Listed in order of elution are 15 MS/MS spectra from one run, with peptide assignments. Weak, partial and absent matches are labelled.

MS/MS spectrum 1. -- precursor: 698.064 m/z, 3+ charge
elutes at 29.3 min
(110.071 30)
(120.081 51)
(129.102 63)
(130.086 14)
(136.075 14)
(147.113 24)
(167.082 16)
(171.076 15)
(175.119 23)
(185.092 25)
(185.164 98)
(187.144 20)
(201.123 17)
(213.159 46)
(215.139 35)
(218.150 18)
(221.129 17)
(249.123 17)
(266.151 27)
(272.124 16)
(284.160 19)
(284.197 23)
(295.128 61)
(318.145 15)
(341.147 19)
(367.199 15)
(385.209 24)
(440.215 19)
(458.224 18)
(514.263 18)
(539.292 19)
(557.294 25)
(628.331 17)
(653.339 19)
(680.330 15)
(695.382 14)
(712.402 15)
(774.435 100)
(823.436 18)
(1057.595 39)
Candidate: VIAVNKAGPGQPSVPSSSVVAK
How sure: 90%
PTMs: none
Assigned peaks: 147.113 (y1); 218.150 (y2); 774.435 (y8); 1057.595 (y11); 213.159 (b2); 284.197 (b3); 129.102 (y1-H2O); 130.086 (y1-NH3); 201.123 (y2-NH3); 185.164 (a2); 266.151 (internal PSV-H2O); 272.124 (internal PSS); 284.160 (internal PSV); 458.224 (internal PSSSV); 557.294 (internal PSSSVV)

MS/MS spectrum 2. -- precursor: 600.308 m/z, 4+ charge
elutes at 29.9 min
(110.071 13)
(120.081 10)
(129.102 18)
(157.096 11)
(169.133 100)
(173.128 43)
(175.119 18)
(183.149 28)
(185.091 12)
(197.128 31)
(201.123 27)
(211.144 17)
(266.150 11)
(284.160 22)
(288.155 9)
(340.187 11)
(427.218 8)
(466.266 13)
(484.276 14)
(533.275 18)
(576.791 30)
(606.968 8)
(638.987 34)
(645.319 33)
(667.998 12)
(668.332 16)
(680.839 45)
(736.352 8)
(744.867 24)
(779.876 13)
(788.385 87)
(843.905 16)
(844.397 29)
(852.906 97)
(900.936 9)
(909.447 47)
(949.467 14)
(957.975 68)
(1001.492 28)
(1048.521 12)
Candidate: PVSLSPLESQAHSPRYTASSQR
How sure: 99%
PTMs: none
Assigned peaks: 175.119 (y1); 533.275 (y9++); 576.791 (y10++); 645.319 (y11++); 680.839 (y12++); 744.867 (y13++); 788.385 (y14++); 852.906 (y15++); 909.447 (y16++); 957.975 (y17++); 638.987 (y17+++); 1001.492 (y18++); 667.998 (y18+++); 197.128 (b2); 284.160 (b3); 484.276 (b5); 1048.521 (b20++); 736.352 (y13-NH3++); 779.876 (y14-NH3++); 843.905 (y15-H2O++); 844.397 (y15-NH3++); 900.936 (y16-NH3++); 949.467 (y17-NH3++); 266.150 (b3-H2O); 466.266 (b5-H2O); 169.133 (a2); 157.096 (internal SP-CO); 173.128 (internal SL-CO); 183.149 (internal PL-CO); 185.091 (internal SP); 201.123 (internal SL); 211.144 (internal PL); 288.155 (internal SLS); 340.187 (internal PLE); 427.218 (internal SPLE); 110.071 (H immonium); 668.332 (y18+++ 13C)

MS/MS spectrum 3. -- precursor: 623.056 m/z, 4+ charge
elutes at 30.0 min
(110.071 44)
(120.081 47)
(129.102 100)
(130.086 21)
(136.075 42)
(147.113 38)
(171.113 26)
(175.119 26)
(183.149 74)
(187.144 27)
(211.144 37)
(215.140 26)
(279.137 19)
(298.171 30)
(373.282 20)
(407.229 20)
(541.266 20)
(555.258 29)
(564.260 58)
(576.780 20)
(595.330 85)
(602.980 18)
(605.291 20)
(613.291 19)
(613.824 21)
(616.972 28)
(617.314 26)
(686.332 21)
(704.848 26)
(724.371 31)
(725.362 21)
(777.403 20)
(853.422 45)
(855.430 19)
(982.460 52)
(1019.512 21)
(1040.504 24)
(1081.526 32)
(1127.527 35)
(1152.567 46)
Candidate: PLDRPEC(+57.02)TASPIAVEEEPHSVR
How sure: 90%
PTMs: carbamidomethylation on C7
Assigned peaks: 175.119 (y1); 595.330 (y5); 298.171 (y5++); 724.371 (y6); 853.422 (y7); 982.460 (y8); 1081.526 (y9); 541.266 (y9++); 1152.567 (y10); 576.780 (y10++); 725.362 (y13++); 211.144 (b2); 1127.527 (b10); 564.260 (b10++); 704.848 (b13++); 555.258 (b10-H2O++); 183.149 (a2); 171.113 (internal AV); 110.071 (H immonium)

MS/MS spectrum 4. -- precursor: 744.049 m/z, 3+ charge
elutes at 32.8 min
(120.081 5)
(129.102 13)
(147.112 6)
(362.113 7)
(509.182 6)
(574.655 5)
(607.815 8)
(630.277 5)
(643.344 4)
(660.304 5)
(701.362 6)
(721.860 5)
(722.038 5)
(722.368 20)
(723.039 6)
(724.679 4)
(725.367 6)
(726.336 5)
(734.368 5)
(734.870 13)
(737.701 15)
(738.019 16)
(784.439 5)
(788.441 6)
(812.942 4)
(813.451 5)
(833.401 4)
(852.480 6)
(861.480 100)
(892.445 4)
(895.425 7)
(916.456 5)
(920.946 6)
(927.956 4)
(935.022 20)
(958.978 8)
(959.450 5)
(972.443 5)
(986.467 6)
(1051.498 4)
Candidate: SGGC(+57.02)FPGSATVHLEQGGTKLVK
How sure: 60%
Assigned peaks: 147.112 (y1); 784.439 (y15++); 812.942 (y16++); 861.480 (y17++); 935.022 (y18++); 362.113 (b4); 509.182 (b5); 129.102 (y1-H2O); 852.480 (y17-H2O++); 120.081 (F immonium); 813.451 (y16++ 13C)

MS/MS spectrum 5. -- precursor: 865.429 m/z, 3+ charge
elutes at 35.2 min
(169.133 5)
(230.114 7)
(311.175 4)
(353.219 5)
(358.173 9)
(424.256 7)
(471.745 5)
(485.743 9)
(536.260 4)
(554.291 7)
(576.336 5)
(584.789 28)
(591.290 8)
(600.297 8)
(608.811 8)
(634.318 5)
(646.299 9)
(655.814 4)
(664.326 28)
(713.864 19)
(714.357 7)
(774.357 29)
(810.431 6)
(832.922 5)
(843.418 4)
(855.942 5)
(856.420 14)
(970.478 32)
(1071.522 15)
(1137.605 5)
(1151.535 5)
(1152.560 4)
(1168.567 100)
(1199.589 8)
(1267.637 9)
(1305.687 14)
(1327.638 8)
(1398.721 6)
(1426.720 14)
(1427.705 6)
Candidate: SC(+57.02)RIEQPVTQQVPTC(+57.02)SFTTNIK
How sure: 90%
PTMs: carbamidomethylation on C2 and carbamidomethylation on C15
Assigned peaks: 576.336 (y5); 810.431 (y7); 1168.567 (y10); 584.789 (y10++); 1267.637 (y11); 634.318 (y11++); 646.299 (b5); 774.357 (b6); 970.478 (b8); 485.743 (b8++); 1071.522 (b9); 1199.589 (b10); 600.297 (b10++); 1327.638 (b11); 664.326 (b11++); 1426.720 (b12); 713.864 (b12++); 1151.535 (y10-NH3); 591.290 (b10-H2O++); 655.814 (b11-NH3++); 1398.721 (a12); 230.114 (internal TQ); 358.173 (internal TQQ); 554.291 (internal PVTQQ)

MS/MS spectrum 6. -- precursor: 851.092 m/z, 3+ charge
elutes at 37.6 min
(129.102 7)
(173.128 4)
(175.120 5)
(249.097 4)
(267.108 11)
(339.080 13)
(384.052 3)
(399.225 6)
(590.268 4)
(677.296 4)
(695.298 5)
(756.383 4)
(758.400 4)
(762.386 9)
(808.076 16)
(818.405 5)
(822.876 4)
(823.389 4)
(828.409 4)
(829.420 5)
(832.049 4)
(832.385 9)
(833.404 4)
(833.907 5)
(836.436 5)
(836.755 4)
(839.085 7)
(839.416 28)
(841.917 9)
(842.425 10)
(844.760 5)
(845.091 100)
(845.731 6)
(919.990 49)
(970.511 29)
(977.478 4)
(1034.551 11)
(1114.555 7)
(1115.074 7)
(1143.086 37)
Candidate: EHGC(+57.02)KTPASTWASPRPLLNWSR
How sure: 90%
PTMs: carbamidomethylation on C4
Assigned peaks: 175.120 (y1); 919.990 (y16++); 970.511 (y17++); 1034.551 (y18++); 1114.555 (y19++); 1143.086 (y20++); 808.076 (y21+++); 267.108 (b2); 833.907 (b15++); 249.097 (b2-H2O); 695.298 (b6-H2O); 845.091 (prec-H2O+++)

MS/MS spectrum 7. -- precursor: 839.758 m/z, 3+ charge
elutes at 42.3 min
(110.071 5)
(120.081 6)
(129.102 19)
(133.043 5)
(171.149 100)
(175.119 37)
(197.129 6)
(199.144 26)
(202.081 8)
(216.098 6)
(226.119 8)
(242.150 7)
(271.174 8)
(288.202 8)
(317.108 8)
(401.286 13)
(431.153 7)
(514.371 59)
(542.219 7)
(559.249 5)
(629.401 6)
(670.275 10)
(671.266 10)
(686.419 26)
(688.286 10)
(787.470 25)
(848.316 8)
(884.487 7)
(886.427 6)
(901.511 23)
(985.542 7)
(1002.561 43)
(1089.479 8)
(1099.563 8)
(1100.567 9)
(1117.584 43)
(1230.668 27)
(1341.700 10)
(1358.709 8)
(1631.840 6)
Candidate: VVSNDNKEC(+57.02)LQLDTNTGDLLLR
How sure: 99%
PTMs: carbamidomethylation on C9
Assigned peaks: 175.119 (y1); 288.202 (y2); 401.286 (y3); 514.371 (y4); 629.401 (y5); 686.419 (y6); 787.470 (y7); 901.511 (y8); 1002.561 (y9); 1117.584 (y10); 1230.668 (y11); 1631.840 (y14); 199.144 (b2); 886.427 (b8); 271.174 (y2-NH3); 884.487 (y8-NH3); 1100.567 (y10-NH3); 1341.700 (y12-NH3); 171.149 (a2); 202.081 (internal SN); 216.098 (internal TN); 242.150 (internal LQ); 317.108 (internal SND); 431.153 (internal SNDN); 133.043 (C(cam) immonium)

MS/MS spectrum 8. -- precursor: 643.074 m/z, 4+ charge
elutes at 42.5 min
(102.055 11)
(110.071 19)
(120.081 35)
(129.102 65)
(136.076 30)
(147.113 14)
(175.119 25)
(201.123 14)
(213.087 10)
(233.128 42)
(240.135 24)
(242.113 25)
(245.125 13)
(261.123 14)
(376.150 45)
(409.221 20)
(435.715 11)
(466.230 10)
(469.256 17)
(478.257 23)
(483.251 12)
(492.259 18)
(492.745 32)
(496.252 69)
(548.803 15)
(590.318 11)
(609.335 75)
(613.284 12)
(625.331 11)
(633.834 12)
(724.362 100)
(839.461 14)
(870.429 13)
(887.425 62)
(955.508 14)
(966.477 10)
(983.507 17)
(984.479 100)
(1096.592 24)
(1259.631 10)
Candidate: EKPRMNNILTSATEPYDLSFSR
How sure: 90%
PTMs: none
Assigned peaks: 175.119 (y1); 409.221 (y3); 496.252 (y4); 609.335 (y5); 724.362 (y6); 887.425 (y7); 984.479 (y8); 492.745 (y8++); 870.429 (b7); 435.715 (b7++); 983.507 (b8); 492.259 (b8++); 1096.592 (b9); 548.803 (b9++); 245.125 (y2-NH3); 240.135 (b2-H2O); 966.477 (b8-NH3); 483.251 (b8-H2O++); 590.318 (b10-H2O++); 633.834 (b11-H2O++); 102.055 (a1); 955.508 (a8); 201.123 (internal LS); 233.128 (internal PY-CO); 261.123 (internal PY); 376.150 (internal PYD); 613.284 (internal PRMNN); 120.081 (F immonium); 136.076 (Y immonium)

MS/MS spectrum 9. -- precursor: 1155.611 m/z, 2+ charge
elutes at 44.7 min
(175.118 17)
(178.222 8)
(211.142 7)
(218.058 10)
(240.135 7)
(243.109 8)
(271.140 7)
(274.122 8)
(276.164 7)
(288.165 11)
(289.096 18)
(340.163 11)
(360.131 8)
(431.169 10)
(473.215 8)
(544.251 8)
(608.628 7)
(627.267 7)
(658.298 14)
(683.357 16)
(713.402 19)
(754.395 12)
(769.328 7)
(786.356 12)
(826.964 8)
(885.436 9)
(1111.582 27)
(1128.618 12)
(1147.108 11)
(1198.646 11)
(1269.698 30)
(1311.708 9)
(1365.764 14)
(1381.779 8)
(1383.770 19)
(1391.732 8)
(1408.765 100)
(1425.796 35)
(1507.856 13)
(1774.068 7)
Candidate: AAAGC(+57.02)LNQVPLSPFLAGPRNTR
How sure: 90%
PTMs: carbamidomethylation on C5
Assigned peaks: 175.118 (y1); 276.164 (y2); 1128.618 (y10); 1425.796 (y13); 713.402 (y13++); 826.964 (y15++); 271.140 (b4); 431.169 (b5); 544.251 (b6); 658.298 (b7); 786.356 (b8); 683.357 (y6-NH3); 754.395 (y7-NH3); 1198.646 (y11-NH3); 1311.708 (y12-NH3); 1408.765 (y13-NH3); 769.328 (b8-NH3); 1147.108 (prec-NH3++); 211.142 (internal PL); 218.058 (internal GC(+57.02)); 243.109 (internal NQ); 274.122 (internal C(+57.02)L); 289.096 (internal AGC(+57.02)); 360.131 (internal AAGC(+57.02))

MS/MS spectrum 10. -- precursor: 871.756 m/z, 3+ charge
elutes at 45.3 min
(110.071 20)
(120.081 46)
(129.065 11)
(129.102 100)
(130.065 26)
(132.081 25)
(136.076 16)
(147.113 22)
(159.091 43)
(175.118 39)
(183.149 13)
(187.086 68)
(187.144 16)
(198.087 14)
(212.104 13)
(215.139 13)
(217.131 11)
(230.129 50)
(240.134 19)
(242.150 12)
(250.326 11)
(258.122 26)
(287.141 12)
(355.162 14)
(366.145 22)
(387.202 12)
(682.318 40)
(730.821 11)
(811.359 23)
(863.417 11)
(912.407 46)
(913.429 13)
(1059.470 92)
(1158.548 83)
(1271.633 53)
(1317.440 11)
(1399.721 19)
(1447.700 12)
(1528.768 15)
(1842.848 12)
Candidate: AWGNQTIQADEKIVFTEYNTER
How sure: 90%
PTMs: none
Assigned peaks: 175.118 (y1); 682.318 (y5); 811.359 (y6); 912.407 (y7); 1059.470 (y8); 1158.548 (y9); 1271.633 (y10); 1399.721 (y11); 1528.768 (y12); 258.122 (b2); 287.141 (y2-NH3); 387.202 (y3-H2O); 913.429 (y15-NH3++); 230.129 (a2); 187.144 (internal TI-CO); 215.139 (internal TI); 242.150 (internal IQ); 120.081 (F immonium); 136.076 (Y immonium); 159.091 (W immonium)

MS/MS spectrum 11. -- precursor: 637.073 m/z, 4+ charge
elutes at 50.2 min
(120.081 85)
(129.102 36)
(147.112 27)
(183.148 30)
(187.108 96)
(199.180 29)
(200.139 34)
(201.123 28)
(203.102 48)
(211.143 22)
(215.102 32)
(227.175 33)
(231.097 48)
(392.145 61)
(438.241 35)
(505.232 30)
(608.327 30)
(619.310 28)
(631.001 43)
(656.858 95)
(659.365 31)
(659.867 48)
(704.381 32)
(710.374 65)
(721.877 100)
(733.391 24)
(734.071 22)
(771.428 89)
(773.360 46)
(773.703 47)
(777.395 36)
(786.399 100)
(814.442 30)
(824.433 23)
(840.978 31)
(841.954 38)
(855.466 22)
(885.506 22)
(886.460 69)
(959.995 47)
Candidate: DVSDPIFSLEGTQSPLHWNFKK
How sure: 90%
PTMs: none
Assigned peaks: 147.112 (y1); 721.877 (y12++); 786.399 (y13++); 886.460 (y15++); 959.995 (y16++); 710.374 (y18+++); 215.102 (b2); 129.102 (y1-H2O); 777.395 (y13-H2O++); 187.108 (a2); 120.081 (F immonium)

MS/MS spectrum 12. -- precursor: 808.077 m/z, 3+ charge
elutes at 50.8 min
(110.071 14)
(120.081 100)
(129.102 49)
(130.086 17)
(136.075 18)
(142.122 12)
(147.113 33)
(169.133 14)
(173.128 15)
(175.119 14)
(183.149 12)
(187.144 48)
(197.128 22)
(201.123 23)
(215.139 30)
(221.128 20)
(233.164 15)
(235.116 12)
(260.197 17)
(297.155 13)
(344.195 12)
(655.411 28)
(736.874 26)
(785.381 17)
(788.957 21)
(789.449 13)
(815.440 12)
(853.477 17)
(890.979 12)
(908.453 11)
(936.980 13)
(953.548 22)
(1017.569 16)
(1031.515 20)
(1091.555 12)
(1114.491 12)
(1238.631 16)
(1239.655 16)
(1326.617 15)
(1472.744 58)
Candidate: LTFSTGTEIPHFFC(+57.02)EPAQVLK
How sure: 90%
PTMs: carbamidomethylation on C14
Assigned peaks: 147.113 (y1); 260.197 (y2); 655.411 (y6); 1091.555 (y9); 1238.631 (y10); 1472.744 (y12); 736.874 (y12++); 908.453 (y15++); 936.980 (y16++); 215.139 (b2); 129.102 (y1-H2O); 130.086 (y1-NH3); 197.128 (b2-H2O); 344.195 (b3-H2O); 187.144 (a2); 297.155 (internal PAQ); 110.071 (H immonium); 120.081 (F immonium)

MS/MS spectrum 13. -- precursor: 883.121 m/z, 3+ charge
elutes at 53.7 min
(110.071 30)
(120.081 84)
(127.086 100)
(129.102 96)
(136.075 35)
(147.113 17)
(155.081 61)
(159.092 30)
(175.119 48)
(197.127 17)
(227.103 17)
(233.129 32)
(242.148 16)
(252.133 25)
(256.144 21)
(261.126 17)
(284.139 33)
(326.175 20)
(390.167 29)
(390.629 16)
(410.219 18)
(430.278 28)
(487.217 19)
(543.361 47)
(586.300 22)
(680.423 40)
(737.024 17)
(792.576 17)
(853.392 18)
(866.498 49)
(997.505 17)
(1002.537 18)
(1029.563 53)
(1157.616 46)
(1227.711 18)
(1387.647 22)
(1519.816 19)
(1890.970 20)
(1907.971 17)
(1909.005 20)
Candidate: GPPWSSKPYEFTLQYWHILAAR
How sure: 90%
PTMs: none
Assigned peaks: 175.119 (y1); 430.278 (y4); 543.361 (y5); 680.423 (y6); 866.498 (y7); 1029.563 (y8); 1157.616 (y9); 1907.971 (y15); 155.081 (b2); 252.133 (b3); 1890.970 (y15-NH3); 127.086 (a2); 242.148 (internal LQ); 256.144 (internal PW-CO); 284.139 (internal PW); 390.167 (internal PYE); 586.300 (internal PWSSK); 110.071 (H immonium); 120.081 (F immonium); 136.075 (Y immonium); 159.092 (W immonium)

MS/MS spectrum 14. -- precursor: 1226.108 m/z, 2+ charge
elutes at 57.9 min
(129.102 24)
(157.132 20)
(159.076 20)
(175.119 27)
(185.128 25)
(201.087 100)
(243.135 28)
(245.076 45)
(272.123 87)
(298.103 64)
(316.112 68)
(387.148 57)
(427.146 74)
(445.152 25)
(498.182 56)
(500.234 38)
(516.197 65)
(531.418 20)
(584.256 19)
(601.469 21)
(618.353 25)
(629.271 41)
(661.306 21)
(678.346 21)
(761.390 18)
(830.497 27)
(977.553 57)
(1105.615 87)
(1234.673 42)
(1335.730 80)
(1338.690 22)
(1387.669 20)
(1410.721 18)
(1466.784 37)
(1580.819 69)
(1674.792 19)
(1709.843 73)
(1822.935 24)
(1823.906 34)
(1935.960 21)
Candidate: EDAEALLENMTEGAFLVRVSEK
How sure: 99%
PTMs: none
Assigned peaks: 618.353 (y5); 830.497 (y7); 1105.615 (y10); 1234.673 (y11); 1335.730 (y12); 1466.784 (y13); 1580.819 (y14); 1709.843 (y15); 1822.935 (y16); 245.076 (b2); 316.112 (b3); 445.152 (b4); 516.197 (b5); 629.271 (b6); 129.102 (y1-H2O); 298.103 (b3-H2O); 427.146 (b4-H2O); 498.182 (b5-H2O); 157.132 (internal AL-CO); 185.128 (internal AL); 201.087 (internal AE); 243.135 (internal LE); 272.123 (internal AEA); 387.148 (internal DAEA)

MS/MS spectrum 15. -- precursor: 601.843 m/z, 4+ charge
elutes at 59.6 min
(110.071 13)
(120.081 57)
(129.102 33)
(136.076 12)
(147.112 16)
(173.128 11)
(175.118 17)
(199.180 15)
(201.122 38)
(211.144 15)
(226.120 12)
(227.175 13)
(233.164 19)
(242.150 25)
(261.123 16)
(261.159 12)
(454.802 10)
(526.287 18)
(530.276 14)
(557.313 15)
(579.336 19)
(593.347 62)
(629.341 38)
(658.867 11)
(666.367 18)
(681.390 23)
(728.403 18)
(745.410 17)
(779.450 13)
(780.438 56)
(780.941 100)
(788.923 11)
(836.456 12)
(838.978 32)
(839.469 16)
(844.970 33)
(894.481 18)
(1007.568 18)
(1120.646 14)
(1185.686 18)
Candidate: KIC(+57.02)QVVPAGLAFILDISPVAHR
How sure: 90%
PTMs: carbamidomethylation on C3
Assigned peaks: 175.118 (y1); 579.336 (y5); 666.367 (y6); 779.450 (y7); 894.481 (y8); 1007.568 (y9); 1120.646 (y10); 838.978 (y16++); 530.276 (b4); 629.341 (b5); 728.403 (b6); 226.120 (internal PAG); 242.150 (internal AGL); 110.071 (H immonium); 120.081 (F immonium)

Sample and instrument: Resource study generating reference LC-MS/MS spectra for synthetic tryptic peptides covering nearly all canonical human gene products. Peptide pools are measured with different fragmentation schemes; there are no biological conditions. Conditions of this sample: run type: standard. Precursors were fragmented using HCD. Origin: chemical peptide synthesis.